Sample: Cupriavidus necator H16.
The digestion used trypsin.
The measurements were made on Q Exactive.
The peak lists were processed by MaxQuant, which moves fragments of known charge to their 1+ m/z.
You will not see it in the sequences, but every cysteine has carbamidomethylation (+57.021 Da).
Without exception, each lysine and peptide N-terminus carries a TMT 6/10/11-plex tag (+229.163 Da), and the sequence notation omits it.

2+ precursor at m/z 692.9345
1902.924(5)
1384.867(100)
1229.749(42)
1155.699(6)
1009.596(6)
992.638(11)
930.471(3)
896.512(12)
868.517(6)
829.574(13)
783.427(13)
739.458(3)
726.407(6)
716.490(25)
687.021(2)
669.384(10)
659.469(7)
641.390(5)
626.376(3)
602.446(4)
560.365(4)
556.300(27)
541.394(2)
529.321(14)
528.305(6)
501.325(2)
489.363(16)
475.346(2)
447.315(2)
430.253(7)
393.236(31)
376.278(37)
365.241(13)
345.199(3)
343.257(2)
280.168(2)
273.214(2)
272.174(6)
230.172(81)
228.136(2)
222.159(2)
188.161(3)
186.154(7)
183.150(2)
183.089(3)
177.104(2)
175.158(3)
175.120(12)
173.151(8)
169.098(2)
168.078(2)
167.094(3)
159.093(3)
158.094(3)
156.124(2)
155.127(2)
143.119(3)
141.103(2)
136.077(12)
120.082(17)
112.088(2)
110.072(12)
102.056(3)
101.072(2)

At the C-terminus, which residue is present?
The residue is lysine (K).

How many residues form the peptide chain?
8 residues in total.

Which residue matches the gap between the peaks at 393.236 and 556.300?
A gap of 163.064 fits tyrosine (Y), residue mass 163.063.

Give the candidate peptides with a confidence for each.
YYIGGIIK - firm

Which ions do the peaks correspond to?
136.077: imm(Y) | 228.136: int IGG | 230.172: tag ion | 365.241: a1 | 376.278: y1 | 393.236: b1 | 489.363: y2 | 528.305: a2 | 556.300: b2 | 602.446: y3 | 641.390: a3 | 659.469: y4 | 669.384: b3 | 716.490: y5 | 726.407: b4 | 783.427: b5 | 829.574: y6 | 868.517: a6 | 896.512: b6 | 992.638: y7 | 1009.596: b7 | 1384.867: precursor

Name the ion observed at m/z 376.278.
The signal at m/z 376.278 corresponds to y1, namely the last residue (K), charge 1+.